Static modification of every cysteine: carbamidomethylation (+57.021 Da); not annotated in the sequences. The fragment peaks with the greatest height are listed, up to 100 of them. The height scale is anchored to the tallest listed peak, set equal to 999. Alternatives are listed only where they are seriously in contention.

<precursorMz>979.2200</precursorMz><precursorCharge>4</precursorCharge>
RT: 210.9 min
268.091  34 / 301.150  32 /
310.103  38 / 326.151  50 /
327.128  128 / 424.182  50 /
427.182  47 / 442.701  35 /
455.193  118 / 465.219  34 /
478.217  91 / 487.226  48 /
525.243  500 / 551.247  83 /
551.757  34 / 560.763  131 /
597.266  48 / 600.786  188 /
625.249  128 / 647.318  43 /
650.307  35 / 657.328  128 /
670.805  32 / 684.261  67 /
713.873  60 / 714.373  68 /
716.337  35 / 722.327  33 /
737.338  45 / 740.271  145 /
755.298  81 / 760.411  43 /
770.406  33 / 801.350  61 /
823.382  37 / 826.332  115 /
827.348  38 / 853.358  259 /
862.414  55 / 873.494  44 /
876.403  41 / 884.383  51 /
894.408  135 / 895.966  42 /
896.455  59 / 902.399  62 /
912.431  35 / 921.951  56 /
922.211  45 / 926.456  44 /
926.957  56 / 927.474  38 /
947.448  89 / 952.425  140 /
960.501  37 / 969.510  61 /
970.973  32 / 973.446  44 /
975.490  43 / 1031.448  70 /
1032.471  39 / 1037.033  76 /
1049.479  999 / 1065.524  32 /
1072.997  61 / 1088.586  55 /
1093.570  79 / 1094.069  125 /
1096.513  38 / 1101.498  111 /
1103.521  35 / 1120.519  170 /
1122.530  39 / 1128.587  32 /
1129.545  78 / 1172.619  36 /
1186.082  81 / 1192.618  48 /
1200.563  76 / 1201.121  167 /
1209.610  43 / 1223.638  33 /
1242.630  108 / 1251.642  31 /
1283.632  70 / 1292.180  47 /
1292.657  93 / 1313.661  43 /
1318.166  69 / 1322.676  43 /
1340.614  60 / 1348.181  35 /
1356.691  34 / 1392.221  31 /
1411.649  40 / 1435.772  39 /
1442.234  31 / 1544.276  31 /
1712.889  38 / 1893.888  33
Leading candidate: NDPPMEAAGFTAQVIILNHPGQISAGYAPVLDCHTAH at M+1
Estimated confidence: more likely than not, 75%
Close rivals: NDPPMEAAGFTAQ[Deamidated]VIILNHPGQISAGYAPVLDCHTAH [less likely, 15%]
From protein: Elongation factor 1-alpha 1 (EEF1A1, P68104) | Protein's organism: Homo sapiens
Fragment ions (best match):
internal TAQ: 301.15
b3-NH3: 310.10
internal PPM: 326.15
b3: 327.13
b4: 424.18
y7^2: 427.18
internal PPME: 455.19
y4: 465.22
y9^2: 525.24
y10-H2O^2: 551.76
y10^2: 560.76
internal PPMEAA: 597.27
y5: 625.25
y12^2: 670.81
b6: 684.26
internal PVLDCH: 722.33
y6: 740.27
b7: 755.30
b8: 826.33
y7: 853.36
y18^2: 947.45
y8: 952.43
y9: 1049.48
y20^2: 1073.00
y10: 1120.52
y21^2: 1129.55
y22^2: 1186.08
y23^2: 1242.63
b24^2: 1251.64
y24-NH3^2: 1283.63
y24^2: 1292.18
y12: 1340.61
y13: 1411.65
y27^2: 1442.23
y29^2: 1544.28
y18: 1893.89

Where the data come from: The sample analysed here came from Homo sapiens. The method of fragmentation was HCD.